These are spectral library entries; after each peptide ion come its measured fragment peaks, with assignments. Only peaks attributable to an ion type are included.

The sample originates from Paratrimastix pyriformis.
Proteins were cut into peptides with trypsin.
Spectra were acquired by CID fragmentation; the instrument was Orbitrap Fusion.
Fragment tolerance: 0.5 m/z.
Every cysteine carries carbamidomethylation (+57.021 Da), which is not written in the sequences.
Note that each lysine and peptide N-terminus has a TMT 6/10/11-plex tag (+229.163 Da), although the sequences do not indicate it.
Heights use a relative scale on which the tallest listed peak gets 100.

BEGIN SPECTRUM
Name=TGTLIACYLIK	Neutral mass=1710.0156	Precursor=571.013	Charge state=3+
  peak 376.26 I=83 [y_1]
  peak 377.39 I=7 [y_1+i]
  peak 383.24 I=8 [y_4^2]
  peak 474.22 I=13 [b_7^2]
  peak 489.29 I=47 [y_2]
  peak 490.24 I=19 [y_2+i]
  peak 555.61 I=19 [y_7^2 or b_8^2]
  peak 602.30 I=18 [b_4 or y_3]
  peak 611.95 I=100 [y_8^2 or b_9^2]
  peak 668.44 I=74 [b_10^2]
  peak 765.45 I=4 [y_4]
  peak 786.45 I=6 [b_6]
  peak 946.54 I=5 [b_7]
  peak 1109.69 I=4 [y_7]
END SPECTRUM
Assignment confidence: confident

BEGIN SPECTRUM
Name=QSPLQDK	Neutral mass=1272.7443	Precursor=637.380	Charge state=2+
  peak 330.19 I=12 [a_1]
  peak 358.20 I=45 [b_1]
  peak 359.15 I=9 [b_1+i]
  peak 376.27 I=87 [y_1]
  peak 377.25 I=5 [y_1+i]
  peak 445.26 I=39 [b_2]
  peak 491.32 I=15 [y_2]
  peak 619.39 I=28 [y_3]
  peak 620.50 I=6 [y_3+i]
  peak 628.55 I=87 [parent-H2O^2]
  peak 655.37 I=7 [b_4]
  peak 783.47 I=10 [b_5]
  peak 829.41 I=60 [y_5]
  peak 830.28 I=9 [y_5+i]
  peak 880.42 I=5 [b_6-H2O]
  peak 898.60 I=100 [b_6]
  peak 916.59 I=71 [y_6]
  peak 917.57 I=5 [y_6+i]
END SPECTRUM
Assignment confidence: confident

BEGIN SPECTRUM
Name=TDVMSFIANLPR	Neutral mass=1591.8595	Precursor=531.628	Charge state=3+
  peak 175.11 I=4 [y_1]
  peak 272.18 I=34 [y_2]
  peak 342.35 I=9 [y_6^2]
  peak 385.30 I=7 [y_3]
  peak 386.18 I=2 [y_3+i]
  peak 415.83 I=9 [y_7^2]
  peak 455.91 I=20 [b_6^2]
  peak 459.43 I=10 [y_8^2]
  peak 499.26 I=31 [y_4]
  peak 500.41 I=13 [y_4+i]
  peak 512.38 I=100 [b_7^2]
  peak 525.65 I=8 [parent-H2O^3]
  peak 545.27 I=9 [b_3]
  peak 546.28 I=3 [b_3+i]
  peak 547.73 I=24 [b_8^2]
  peak 553.38 I=9 [y_5-NH3]
  peak 570.31 I=64 [y_5]
  peak 571.25 I=16 [y_5+i]
  peak 605.04 I=13 [b_9^2]
  peak 652.37 I=4 [b_10-H2O^2]
  peak 661.62 I=64 [b_10^2]
  peak 666.35 I=5 [y_6-NH3]
  peak 676.35 I=11 [b_4]
  peak 677.46 I=4 [b_4+i]
  peak 683.34 I=16 [y_6]
  peak 684.47 I=5 [y_6+i]
  peak 763.38 I=14 [b_5]
  peak 830.47 I=4 [y_7]
  peak 910.50 I=20 [b_6]
  peak 911.48 I=10 [b_6+i]
END SPECTRUM
Assignment confidence: confident

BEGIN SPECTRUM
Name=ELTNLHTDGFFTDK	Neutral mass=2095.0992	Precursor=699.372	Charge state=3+
  peak 376.23 I=52 [y_1]
  peak 469.34 I=40 [b_6^2]
  peak 519.92 I=38 [b_7^2]
  peak 577.20 I=42 [b_8^2]
  peak 592.33 I=73 [y_3]
  peak 593.24 I=13 [y_3+i]
  peak 605.82 I=61 [b_9^2]
  peak 670.29 I=20 [b_4-NH3 or b_10-H2O^2]
  peak 679.28 I=100 [b_10^2]
  peak 693.32 I=96 [parent-H2O^3]
  peak 739.48 I=88 [y_4]
  peak 743.93 I=18 [b_11-H2O^2]
  peak 752.88 I=55 [b_11^2]
  peak 794.48 I=13 [b_12-H2O^2]
  peak 800.39 I=52 [b_5]
  peak 803.36 I=14 [b_12^2]
  peak 860.99 I=43 [b_13^2]
  peak 886.38 I=28 [y_5]
  peak 943.44 I=28 [y_6]
  peak 1058.51 I=17 [y_7]
  peak 1159.59 I=26 [y_8]
END SPECTRUM
Assignment confidence: confident